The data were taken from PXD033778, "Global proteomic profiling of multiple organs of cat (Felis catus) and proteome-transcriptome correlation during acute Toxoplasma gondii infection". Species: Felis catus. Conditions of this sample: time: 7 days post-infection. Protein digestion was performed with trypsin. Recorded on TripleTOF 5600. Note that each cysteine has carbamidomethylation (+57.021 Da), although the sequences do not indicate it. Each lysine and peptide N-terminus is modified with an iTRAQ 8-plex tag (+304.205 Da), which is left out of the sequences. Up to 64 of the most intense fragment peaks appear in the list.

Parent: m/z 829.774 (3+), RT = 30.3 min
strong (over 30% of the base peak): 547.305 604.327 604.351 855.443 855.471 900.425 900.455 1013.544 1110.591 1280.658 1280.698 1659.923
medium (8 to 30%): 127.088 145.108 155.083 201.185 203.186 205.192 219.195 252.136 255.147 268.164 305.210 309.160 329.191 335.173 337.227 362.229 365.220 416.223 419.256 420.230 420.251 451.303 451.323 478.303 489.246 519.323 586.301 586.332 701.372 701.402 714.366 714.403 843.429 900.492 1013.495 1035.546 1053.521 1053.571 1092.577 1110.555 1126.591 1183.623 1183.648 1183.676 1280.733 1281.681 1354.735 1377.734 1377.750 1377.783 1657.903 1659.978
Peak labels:
mz,ion
329.191,y3
416.223,y4
586.332,y6
714.403,y7
843.429,y8
900.455,y9
1013.544,y10
1183.648,y12
1280.698,y13
1377.750,y14
362.229,b1
419.256,b2
547.305,b3
604.327,b4
701.402,b5
855.471,b7
1053.571,b9
1110.591,b10
255.147,y2-NH3
1035.546,b9-H2O
1092.577,b10-H2O
519.323,a3
127.088,internal-GP-CO
155.083,internal-GP
252.136,internal-GPP
268.164,internal-PGL
365.220,internal-PPGL
478.303,internal-PPGLI
Shortlist:
1. GGQGPPGPTGPPGLIGEQGISGPR - 0.99
Modifications: only the fixed ones
Chemical formula: C101[13C]7H175N32[15N]O34
Theoretical neutral mass: 2486.3184 Da
Cleavages seen: 17 of 23
Observed mass: 2486.300 Da